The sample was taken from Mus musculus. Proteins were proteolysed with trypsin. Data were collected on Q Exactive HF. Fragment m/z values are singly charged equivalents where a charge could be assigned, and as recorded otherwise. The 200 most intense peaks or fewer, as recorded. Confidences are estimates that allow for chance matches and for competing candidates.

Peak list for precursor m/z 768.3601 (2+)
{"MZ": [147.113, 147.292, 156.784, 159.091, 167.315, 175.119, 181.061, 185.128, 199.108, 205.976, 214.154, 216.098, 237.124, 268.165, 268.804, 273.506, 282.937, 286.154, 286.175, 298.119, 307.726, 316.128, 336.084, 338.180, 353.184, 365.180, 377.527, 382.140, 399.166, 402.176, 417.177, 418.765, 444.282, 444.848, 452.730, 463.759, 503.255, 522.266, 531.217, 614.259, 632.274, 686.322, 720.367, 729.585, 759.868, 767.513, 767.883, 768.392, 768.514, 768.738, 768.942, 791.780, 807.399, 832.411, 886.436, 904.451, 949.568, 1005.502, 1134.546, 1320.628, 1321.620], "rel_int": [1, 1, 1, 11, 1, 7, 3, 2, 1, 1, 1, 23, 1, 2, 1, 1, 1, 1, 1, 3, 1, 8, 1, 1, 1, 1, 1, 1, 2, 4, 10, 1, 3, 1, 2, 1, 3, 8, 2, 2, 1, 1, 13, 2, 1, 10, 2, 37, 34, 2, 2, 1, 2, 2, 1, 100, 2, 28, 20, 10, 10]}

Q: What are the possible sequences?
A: SQWETPSPTPSYR (almost certain)

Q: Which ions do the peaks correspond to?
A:
W immonium	159.091
y1	175.119
int(TP)	199.108
b2	216.098
int(WE-18)	298.119
int(WE)	316.128
y2	338.180
int(WET-18)	399.166
b3	402.176
int(WET)	417.177
y8^2	452.730
y9^2	503.255
y4	522.266
b4	531.217
b5-18	614.259
b5	632.274
y6	720.367
y7	807.399
y8-18	886.436
y8	904.451
y9	1005.502
y10	1134.546
y11	1320.628
y11+i	1321.620

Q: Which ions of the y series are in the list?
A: y1, y2, y4, y6, y7, y8, y9, y10 and y11.

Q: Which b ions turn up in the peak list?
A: b2, b3, b4 and b5.

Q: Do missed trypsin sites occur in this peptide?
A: None present.

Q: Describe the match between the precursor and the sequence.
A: Since the calculated m/z is 768.3599, the error works out to +0.3 ppm.